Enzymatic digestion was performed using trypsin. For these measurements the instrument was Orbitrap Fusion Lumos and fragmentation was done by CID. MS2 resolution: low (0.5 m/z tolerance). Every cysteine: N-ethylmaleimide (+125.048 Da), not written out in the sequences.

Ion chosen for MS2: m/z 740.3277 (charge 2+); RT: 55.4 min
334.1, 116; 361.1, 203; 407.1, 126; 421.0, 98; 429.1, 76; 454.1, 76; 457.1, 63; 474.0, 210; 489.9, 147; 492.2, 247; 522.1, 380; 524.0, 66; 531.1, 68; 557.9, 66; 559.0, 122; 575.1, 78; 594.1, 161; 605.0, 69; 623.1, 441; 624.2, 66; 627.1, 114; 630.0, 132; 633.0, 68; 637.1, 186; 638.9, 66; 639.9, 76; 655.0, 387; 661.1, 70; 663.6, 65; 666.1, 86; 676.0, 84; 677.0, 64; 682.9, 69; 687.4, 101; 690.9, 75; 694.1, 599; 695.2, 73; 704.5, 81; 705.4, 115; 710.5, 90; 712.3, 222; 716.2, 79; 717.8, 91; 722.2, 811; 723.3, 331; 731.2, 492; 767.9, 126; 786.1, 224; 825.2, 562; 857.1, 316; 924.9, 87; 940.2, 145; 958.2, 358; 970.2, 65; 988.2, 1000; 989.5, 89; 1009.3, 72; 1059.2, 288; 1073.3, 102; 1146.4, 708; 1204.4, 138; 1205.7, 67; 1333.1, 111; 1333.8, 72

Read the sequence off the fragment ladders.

Since the precursor at m/z 740.3277 has charge 2+, its neutral mass is 1478.641 Da.

y series | from C-terminus | start H2O + H+ (19.018):
y ion 407.1: +388.1 = an unassigned stretch
y ion 522.1: +115.0 = D
y ion 623.1: +101.0 = T
y ion 694.1: +71.0 = A
y ion 825.2: +131.1 = M
y ion 988.2: +163.0 = Y
y ion 1059.2: +71.0 = A
y ion 1146.4: +87.2 = S
Last y ion to MH+: 333.2 = perhaps F + W, or M(+15.99) + W (order unknown)

In the b series, reading runs from the N-terminus and begins at a proton (1.007):
b ion 334.1: +333.1 = perhaps F + W, or M(+15.99) + W (order unknown)
b ion 421.0: +86.9 = S
b ion 492.2: +71.2 = A
b ion 655.0: +162.8 = Y
b ion 786.1: +131.1 = M
b ion 857.1: +71.0 = A
b ion 958.2: +101.1 = T
b ion 1073.3: +115.1 = D
b ion 1204.4: +131.1 = M
Delta (MH+ - H2O - last b): 257.2 = perhaps A + W, or E + K/Q, or R + T (order unknown)

The steps fix <gap 333.1>SAYMATDM<gap 257.2>, where a mass stands for residues that they leave open.

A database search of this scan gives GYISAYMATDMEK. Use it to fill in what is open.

Gap 333.1 -> GYI (333.169)
Gap 257.2 -> EK (257.138)
Whole peptide: calculated 1478.642 Da, measured 1478.641.

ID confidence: very strong
Assignments:
- 407.1: y(3)
- 522.1: y(4)
- 623.1: y(5)
- 694.1: y(6)
- 825.2: y(7)
- 988.2: y(8)
- 1059.2: y(9)
- 1146.4: y(10)
- 334.1: b(3)
- 421.0: b(4)
- 492.2: b(5)
- 655.0: b(6)
- 786.1: b(7)
- 857.1: b(8)
- 958.2: b(9)
- 1073.3: b(10)
- 1204.4: b(11)
- 605.0: y(5)-H2O
- 676.0: y(6)-H2O
- 970.2: y(8)-H2O
- 474.0: b(5)-H2O
- 637.1: b(6)-H2O
- 940.2: b(9)-H2O
- 731.2: prec-H2O^2+
- 624.2: y(5) iso1
- 695.2: y(6) iso1